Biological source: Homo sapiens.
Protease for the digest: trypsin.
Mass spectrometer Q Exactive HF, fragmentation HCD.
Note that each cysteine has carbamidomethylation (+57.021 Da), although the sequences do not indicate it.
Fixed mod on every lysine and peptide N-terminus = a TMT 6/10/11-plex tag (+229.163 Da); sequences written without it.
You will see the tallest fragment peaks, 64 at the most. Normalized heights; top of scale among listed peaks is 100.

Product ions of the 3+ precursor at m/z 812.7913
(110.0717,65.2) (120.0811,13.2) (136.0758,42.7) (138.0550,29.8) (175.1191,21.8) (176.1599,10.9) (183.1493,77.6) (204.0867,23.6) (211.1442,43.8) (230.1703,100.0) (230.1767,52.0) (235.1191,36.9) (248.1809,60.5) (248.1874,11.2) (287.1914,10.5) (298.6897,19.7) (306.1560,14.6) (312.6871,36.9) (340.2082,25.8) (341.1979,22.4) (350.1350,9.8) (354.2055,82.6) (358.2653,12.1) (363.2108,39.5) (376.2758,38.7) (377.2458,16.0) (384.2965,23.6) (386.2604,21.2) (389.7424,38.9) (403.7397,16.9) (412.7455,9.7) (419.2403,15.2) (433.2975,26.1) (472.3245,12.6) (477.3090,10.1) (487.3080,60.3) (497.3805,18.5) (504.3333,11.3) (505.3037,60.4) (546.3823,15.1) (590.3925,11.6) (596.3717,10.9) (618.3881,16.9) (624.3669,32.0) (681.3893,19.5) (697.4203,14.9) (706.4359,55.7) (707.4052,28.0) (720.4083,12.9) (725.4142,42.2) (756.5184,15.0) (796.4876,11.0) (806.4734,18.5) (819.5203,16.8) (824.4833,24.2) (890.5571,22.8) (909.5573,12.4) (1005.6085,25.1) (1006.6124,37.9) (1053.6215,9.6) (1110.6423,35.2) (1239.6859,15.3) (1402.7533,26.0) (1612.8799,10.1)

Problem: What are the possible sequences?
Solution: GVTHTVPIYEGYALPHAILR (confidence 0.99)

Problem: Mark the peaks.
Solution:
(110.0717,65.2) [imm. H] (120.0811,13.2) [?] (136.0758,42.7) [imm. Y] (138.0550,29.8) [?] (175.1191,21.8) [y1] (176.1599,10.9) [?] (183.1493,77.6) [int. PI-CO] (204.0867,23.6) [?] (211.1442,43.8) [int. PI] (230.1703,100.0) [whole tag] (230.1767,52.0) [?] (235.1191,36.9) [int. PH] (248.1809,60.5) [?] (248.1874,11.2) [?] (287.1914,10.5) [b1] (298.6897,19.7) [?] (306.1560,14.6) [int. PHA] (312.6871,36.9) [b4²⁺] (340.2082,25.8) [?] (341.1979,22.4) [?] (350.1350,9.8) [int. YEG] (354.2055,82.6) [b5-H2O²⁺] (358.2653,12.1) [a2] (363.2108,39.5) [b5²⁺] (376.2758,38.7) [?] (377.2458,16.0) [?] (384.2965,23.6) [?] (386.2604,21.2) [b2] (389.7424,38.9) [?] (403.7397,16.9) [b6-H2O²⁺] (412.7455,9.7) [b6²⁺] (419.2403,15.2) [int. ALPH] (433.2975,26.1) [?] (472.3245,12.6) [y4] (477.3090,10.1) [?] (487.3080,60.3) [b3] (497.3805,18.5) [?] (504.3333,11.3) [?] (505.3037,60.4) [?] (546.3823,15.1) [?] (590.3925,11.6) [?] (596.3717,10.9) [a4] (618.3881,16.9) [?] (624.3669,32.0) [b4] (681.3893,19.5) [?] (697.4203,14.9) [a5] (706.4359,55.7) [y6] (707.4052,28.0) [b5-H2O] (720.4083,12.9) [?] (725.4142,42.2) [b5] (756.5184,15.0) [?] (796.4876,11.0) [a6] (806.4734,18.5) [b6-H2O] (819.5203,16.8) [y7] (824.4833,24.2) [b6] (890.5571,22.8) [y8] (909.5573,12.4) [?] (1005.6085,25.1) [?] (1006.6124,37.9) [?] (1053.6215,9.6) [y9] (1110.6423,35.2) [y10] (1239.6859,15.3) [y11] (1402.7533,26.0) [y12] (1612.8799,10.1) [y14]

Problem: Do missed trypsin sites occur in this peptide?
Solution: The peptide contains none.

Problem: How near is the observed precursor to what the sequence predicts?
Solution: Calculation gives m/z 812.7915, hence an error of -0.3 ppm.

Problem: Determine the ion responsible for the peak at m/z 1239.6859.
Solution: The peak at m/z 1239.6859 is assigned to y11, which represents the last 11 residues (EGYALPHAILR), charge 1+.